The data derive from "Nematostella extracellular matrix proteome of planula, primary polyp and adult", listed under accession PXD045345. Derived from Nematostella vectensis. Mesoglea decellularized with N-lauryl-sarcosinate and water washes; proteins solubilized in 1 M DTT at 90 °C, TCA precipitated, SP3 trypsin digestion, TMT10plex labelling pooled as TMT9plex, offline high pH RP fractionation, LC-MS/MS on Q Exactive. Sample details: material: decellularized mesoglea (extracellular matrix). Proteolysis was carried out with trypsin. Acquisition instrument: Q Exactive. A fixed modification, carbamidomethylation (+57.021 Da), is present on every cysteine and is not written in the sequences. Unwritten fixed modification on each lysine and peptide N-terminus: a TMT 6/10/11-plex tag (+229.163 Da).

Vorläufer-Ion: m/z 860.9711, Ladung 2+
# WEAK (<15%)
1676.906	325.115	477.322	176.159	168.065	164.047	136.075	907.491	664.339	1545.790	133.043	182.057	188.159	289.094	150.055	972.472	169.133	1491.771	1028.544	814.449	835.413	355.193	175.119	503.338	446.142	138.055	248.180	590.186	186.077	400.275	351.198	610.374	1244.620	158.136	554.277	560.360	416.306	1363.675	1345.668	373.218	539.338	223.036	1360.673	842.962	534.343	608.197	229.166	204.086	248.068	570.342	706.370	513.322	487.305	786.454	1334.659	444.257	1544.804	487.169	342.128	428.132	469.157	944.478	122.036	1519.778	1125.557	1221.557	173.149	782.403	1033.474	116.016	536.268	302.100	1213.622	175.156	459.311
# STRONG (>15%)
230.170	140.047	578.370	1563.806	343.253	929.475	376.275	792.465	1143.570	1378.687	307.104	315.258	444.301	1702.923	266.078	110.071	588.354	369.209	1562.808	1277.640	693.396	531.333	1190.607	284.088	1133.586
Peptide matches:
- LTSGPEDVDTTK (0.99)
Formula: C68[13C]8H127N15[15N]2O27
Error: -1.2 ppm
Matched intensity: 51%
Bonds covered: 10 of 11
Source protein: DnaJ homolog subfamily C member 10 (NEMVEDRAFT_v1g163820, A7RXE0)
Species: Nematostella vectensis
Identified fragments: 230.170 is whole tag, 578.370 is y3, 343.253 is b1, 929.475 is b7, 376.275 is y1, 792.465 is y5, 1143.570 is b9, 1378.687 is y11, 315.258 is a1, 444.301 is b2, 588.354 is b4, 1277.640 is y10, 693.396 is y4, 531.333 is b3, 1190.607 is y9, 1133.586 is y8, 477.322 is y2, 907.491 is y6, 1028.544 is b8, 814.449 is b6, 503.338 is a3, 1244.620 is b10, 560.360 is y3-H2O, 416.306 is a2, 1345.668 is b11, 1360.673 is y11-H2O, 570.342 is b4-H2O, 513.322 is b3-H2O, 786.454 is a6, 342.128 is PED internal, 1125.557 is b9-H2O, 459.311 is y2-H2O